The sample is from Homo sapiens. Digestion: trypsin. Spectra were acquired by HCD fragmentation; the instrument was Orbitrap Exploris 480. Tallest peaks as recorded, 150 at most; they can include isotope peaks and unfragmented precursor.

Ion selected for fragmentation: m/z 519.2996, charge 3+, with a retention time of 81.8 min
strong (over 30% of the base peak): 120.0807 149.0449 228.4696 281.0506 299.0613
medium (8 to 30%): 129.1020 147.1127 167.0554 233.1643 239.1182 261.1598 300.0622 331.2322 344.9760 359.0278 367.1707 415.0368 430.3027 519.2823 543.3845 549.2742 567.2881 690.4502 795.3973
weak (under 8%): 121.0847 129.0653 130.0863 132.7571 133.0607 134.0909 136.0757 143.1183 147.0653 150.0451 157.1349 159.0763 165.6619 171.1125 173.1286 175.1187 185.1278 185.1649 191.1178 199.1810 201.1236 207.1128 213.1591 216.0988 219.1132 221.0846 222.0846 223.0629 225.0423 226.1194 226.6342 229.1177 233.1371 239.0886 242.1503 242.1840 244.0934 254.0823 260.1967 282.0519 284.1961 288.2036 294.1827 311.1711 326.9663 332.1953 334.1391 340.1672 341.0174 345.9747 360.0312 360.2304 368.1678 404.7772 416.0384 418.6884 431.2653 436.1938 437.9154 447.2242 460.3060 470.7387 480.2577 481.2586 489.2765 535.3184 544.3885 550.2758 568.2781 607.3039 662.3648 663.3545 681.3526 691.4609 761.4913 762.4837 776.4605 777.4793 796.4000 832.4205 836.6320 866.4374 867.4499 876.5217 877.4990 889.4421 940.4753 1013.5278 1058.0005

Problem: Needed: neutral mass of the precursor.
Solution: The value is 1554.877 Da, the product of (m/z − 1.00728) and 3.

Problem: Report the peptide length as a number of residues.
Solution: It contains 14 residues.

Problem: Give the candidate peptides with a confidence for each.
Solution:
1. THQLSLDAFLVALK, secure

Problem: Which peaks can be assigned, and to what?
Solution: imm. F (120.08); y5 (543.38); b5-H2O (549.27); y4 (430.30); y1 (147.11); y1-H2O (129.10); b3 (367.17); y3 (331.23); b2 (239.12); b5 (567.29); y6 (690.45); b7 (795.40); y7 (761.49); b4 (480.26); y2 (260.20); int LVA (284.20); y8 (876.52); b8 (866.44); b5-H2O M+1 (550.28); imm. F M+1 (121.08); y5 M+1 (544.39); b7 M+1 (796.40); int LDAF (447.22); y1-NH3 (130.09); int FLV (360.23); y2-H2O (242.18); b6-H2O (662.36); b6-NH3 (663.35); int DAF (334.14); int AFL (332.20); b4 M+1 (481.26); int AFLV (431.27)

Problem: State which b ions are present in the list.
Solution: b2, b3, b4, b5, b7 and b8.

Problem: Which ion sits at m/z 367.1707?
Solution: m/z 367.1707 = b3; the first 3 residues (THQ), charge 1+.

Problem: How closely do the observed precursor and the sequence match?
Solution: m/z calculated: 519.2996. Resulting error: 0.0 ppm.